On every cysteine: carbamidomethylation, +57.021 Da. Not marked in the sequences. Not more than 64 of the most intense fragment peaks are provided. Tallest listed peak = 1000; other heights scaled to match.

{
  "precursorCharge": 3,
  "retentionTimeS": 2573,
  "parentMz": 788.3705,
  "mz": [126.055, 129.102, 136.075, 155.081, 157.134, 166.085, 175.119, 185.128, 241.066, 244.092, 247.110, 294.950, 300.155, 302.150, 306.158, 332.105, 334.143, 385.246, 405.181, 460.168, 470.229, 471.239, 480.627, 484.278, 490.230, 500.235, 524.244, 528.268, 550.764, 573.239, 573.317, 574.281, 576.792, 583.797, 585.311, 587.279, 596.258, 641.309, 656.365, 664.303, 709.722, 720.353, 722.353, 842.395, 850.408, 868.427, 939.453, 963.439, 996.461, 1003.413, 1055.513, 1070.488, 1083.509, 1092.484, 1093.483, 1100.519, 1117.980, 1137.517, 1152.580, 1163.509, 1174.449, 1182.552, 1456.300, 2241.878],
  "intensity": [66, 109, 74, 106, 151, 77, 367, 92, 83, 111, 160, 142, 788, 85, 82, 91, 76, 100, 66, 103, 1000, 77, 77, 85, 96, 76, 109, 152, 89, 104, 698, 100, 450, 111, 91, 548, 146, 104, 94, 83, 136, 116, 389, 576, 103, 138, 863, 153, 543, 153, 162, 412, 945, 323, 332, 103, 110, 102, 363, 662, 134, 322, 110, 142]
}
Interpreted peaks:
  175.119 y1 +R
  490.230 y4 +AED
  587.279 y5 +P
  842.395 y8 +PSA
  939.453 y9 +P
  470.229 y9++
  996.461 y10 +G
  1083.509 y11 +S
  1182.552 y12 +V
  247.110 b2 +VM(ox)
  334.143 b3 +S
  405.181 b4 +A
  722.353 b7 +FGL
  1163.509 b11-H2O
  155.081 int GP
  244.092 int DQ
  460.168 int TDDQ
What it could be:
#1 VM(ox)SAFGLTDDQVSGPPSAPAEDR	very likely
Mods: oxidation on M2 | Chemical formula: C99H155N27O38S | Share of listed intensity explained: 47% | Cleavages seen: 12 of 22 | From protein: Protein TFG (TFG, Q92734) | Protein positions: 181-203 | Taxon: Homo sapiens | Measured neutral mass: 2362.090 Da | Order taken from the database: V1-M2, F5-L7, T8-Q11, P16-A18, A20-D22

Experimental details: Species: Homo sapiens. Ion dissociation was performed by HCD.